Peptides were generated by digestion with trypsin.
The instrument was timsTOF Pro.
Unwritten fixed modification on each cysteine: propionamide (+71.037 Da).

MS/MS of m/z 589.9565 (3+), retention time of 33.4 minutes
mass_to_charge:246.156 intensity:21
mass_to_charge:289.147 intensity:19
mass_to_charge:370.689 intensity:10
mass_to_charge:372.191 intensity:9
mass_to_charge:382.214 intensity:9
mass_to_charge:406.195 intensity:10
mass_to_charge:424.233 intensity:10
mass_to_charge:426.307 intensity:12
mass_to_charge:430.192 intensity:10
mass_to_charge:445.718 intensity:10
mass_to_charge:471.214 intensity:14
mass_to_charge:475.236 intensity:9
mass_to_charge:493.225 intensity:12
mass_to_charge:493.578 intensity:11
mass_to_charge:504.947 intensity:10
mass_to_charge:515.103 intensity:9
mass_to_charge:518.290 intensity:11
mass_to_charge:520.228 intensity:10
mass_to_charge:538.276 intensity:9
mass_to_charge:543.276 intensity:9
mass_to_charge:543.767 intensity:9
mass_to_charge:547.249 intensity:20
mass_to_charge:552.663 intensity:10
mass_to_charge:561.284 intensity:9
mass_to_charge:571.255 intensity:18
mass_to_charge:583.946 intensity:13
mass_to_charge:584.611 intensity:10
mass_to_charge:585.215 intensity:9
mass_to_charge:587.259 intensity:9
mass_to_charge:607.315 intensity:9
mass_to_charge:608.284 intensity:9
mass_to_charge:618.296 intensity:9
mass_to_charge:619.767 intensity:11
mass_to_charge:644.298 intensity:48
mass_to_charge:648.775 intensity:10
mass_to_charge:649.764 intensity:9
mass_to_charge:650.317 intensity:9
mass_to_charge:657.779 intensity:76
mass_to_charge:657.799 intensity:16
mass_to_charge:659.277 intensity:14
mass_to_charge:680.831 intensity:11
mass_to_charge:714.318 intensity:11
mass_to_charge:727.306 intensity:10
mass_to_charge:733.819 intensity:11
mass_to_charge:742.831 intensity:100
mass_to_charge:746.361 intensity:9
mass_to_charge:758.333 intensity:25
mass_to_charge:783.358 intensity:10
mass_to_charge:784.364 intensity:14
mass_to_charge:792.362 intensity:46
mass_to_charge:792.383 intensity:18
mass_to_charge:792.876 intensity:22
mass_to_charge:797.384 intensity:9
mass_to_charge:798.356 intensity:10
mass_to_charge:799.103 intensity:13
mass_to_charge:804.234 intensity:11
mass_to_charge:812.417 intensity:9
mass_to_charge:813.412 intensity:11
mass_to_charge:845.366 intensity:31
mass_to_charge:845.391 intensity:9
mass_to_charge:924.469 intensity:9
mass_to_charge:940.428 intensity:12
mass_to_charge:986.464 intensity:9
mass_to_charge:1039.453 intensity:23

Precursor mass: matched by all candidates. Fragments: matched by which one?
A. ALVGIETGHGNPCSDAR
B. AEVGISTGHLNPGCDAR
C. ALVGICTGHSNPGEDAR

Pick C, ALVGICTGHSNPGEDAR.

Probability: 99%
Identified fragments: y2 = 246.156, y10++ = 520.228, y5 = 547.249, precursor-H2O+++ = 583.946, y6 = 644.298, y12-H2O++ = 648.775, y12++ = 657.779, y13++ = 714.318, y14-H2O++ = 733.819, y14++ = 742.831, y7 = 758.333, y15-H2O++ = 783.358, y15++ = 792.362, y8 = 845.366, y10 = 1039.453